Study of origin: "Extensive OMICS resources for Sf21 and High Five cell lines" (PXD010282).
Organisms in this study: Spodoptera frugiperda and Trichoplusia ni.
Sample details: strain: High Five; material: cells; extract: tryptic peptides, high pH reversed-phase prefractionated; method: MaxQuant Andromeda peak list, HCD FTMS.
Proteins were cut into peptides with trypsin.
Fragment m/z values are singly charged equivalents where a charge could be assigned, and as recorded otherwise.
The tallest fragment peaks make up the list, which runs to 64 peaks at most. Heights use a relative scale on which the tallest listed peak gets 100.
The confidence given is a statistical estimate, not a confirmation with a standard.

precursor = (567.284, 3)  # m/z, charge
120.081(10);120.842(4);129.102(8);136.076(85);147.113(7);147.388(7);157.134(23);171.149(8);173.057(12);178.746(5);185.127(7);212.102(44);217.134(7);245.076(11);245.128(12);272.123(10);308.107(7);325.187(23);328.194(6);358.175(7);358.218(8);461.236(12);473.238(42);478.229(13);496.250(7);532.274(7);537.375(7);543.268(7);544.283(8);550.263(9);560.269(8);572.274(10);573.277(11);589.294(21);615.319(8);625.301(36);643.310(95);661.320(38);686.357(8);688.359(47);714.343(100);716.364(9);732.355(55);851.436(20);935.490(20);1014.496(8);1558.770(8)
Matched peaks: 129.102 y1-H2O | 136.076 Imm-Y | 147.113 y1 | 157.134 a2 | 185.127 b2 | 461.236 y4 | 543.268 y9(2+) | 544.283 b5 | 572.274 y5-NH3 | 589.294 y5 | 615.319 b6 | 686.357 b7 | 688.359 y6 | 851.436 y7 | 1014.496 y8
Possible sequences:
* ALDMLAAYYVQEANK: 99%
PTMs: none
Formula: C76H118N18O24S
Calculated monoisotopic mass: 1698.8287 Da
Bonds covered: 9 of 14
Precursor neutral mass: 1698.830 Da